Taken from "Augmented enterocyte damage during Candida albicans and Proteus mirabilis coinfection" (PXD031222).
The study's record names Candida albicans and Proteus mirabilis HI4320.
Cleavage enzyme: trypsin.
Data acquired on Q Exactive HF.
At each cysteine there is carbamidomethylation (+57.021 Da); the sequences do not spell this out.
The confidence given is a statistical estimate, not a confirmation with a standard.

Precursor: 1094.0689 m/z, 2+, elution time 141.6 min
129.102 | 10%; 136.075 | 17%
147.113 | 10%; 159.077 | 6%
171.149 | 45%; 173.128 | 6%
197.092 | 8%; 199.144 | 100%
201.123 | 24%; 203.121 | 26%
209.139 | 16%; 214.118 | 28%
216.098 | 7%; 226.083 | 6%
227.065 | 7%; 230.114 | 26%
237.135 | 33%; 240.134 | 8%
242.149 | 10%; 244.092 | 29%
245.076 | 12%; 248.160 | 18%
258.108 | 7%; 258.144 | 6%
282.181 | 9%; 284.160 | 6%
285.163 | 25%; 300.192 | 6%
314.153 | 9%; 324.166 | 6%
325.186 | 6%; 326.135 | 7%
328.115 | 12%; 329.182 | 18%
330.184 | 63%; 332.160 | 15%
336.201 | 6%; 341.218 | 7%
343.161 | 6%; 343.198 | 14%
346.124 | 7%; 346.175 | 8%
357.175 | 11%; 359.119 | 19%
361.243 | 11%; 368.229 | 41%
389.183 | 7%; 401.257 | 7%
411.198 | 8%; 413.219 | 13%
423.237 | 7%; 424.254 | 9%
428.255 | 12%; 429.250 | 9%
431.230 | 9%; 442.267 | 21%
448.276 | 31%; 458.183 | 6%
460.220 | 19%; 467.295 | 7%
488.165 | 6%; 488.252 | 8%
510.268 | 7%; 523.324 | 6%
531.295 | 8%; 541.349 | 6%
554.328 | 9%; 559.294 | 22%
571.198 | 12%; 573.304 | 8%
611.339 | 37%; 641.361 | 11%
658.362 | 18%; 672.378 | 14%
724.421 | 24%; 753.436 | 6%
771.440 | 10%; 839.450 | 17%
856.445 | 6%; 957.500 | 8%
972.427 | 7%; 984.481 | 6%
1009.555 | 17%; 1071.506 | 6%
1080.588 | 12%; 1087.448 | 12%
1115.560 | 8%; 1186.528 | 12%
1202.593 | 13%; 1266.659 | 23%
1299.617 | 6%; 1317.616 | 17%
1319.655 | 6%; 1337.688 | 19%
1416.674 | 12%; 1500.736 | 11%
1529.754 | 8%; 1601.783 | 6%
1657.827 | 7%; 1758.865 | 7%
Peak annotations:
y3	368.229
y4	467.295
y5	554.328
y6	641.361
y8	856.445
y9	957.500
y11	1115.560
y12	1202.593
y13	1317.616
y14	1416.674
y15	1529.754
y17	1657.827
y18	1758.865
b2	199.144
b3	330.184
b4	429.250
b7	658.362
b8	771.440
y13-H2O	1299.617
b8-H2O	753.436
a2	171.149
a4	401.257
TGA internal	230.114
VTG-H2O internal	240.134
GAL internal	242.149
VTG internal	258.144
MVT-H2O internal	314.153
SVH internal	324.166
VTGA internal	329.182
MVT internal	332.160
VHV internal	336.201
GALV internal	341.218
TGAL internal	343.198
MVTG internal	389.183
SSVH internal	411.198
VMVT internal	431.230
Proposed peptides:
- VVMVTGALVDSGTTNTSSVHVL, 99%
Formula: C93H159N25O33S | Calculated mass: 2186.1253 Da | Precursor error: -0.9 ppm | Cleavages seen: 15 of 21 | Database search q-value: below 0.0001 | Measured neutral mass: 2186.123 Da | Order not fixed by the main ion series: G6-A7, G12-T13, N15-T16, H20-L22
Another precursor seems to contribute: VNEDETYAGEAGIDIYSLTK, charge 2, m/z 1094.52; its peaks: y1 147.113, b2 214.118, y2 248.160, b3 343.161, y3 361.243, y4 448.276, b4 458.183, y5 611.339, y6 724.421, y7 839.450, y9 1009.555, y10 1080.588, y12 1266.659, y13 1337.688